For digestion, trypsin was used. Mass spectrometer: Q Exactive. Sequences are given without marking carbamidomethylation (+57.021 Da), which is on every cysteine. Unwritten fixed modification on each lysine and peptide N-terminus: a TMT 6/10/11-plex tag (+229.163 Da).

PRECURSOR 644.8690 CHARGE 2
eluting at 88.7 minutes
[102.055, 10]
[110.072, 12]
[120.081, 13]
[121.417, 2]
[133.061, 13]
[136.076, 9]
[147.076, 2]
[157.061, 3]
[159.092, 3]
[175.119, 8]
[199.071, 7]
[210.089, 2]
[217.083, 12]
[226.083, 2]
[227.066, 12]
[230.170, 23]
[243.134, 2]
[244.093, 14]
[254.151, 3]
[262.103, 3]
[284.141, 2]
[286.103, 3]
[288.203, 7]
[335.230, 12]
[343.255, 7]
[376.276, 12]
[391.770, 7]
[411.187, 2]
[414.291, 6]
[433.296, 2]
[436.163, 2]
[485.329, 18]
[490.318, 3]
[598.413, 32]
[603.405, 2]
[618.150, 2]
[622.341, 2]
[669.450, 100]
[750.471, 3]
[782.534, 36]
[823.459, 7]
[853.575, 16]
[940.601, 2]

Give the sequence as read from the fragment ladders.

Taking the precursor at m/z 644.8690 with its charge of 2+, we get a neutral mass of 1287.723 Da.

Stepping through the y ions from the C-terminus, beginning from water plus a proton (19.018):
y1 133.061: +114.043 = N
y2 262.103: +129.042 = E
y4 436.163: +174.060 = maybe S + S
MH+ - last y ion: 852.57 = a gap, left open

Starting from a proton (1.007), the b series reads from the N-terminus:
b1 343.255: +342.248 = L/I with the terminal +229.16
b2 414.291: +71.036 = A
b3 485.329: +71.038 = A
b4 598.413: +113.084 = L/I
b5 669.450: +71.037 = A
b6 782.534: +113.084 = L/I
b7 853.575: +71.041 = A
b8 940.601: +87.026 = S
Subtracting water and the last b ion from MH+: 330.12 = a gap, left open

From b 940.601, y 262.103 and the neutral mass: 87.03 = S

LAALALASSEN is the matched peptide, and its calculated mass is 1287.724 Da. These steps cannot tell L from I.

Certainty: 0.99
Matched peaks: b5 (669.450), b6 (782.534), b4 (598.413), whole tag (230.170), b3 (485.329), b7 (853.575), y2-H2O (244.093), y1 (133.061), int. SE (217.083), Imm-E (102.055), b1 (343.255), int. SE-H2O (199.071), b2 (414.291), y2 (262.103), b8 (940.601), y4 (436.163)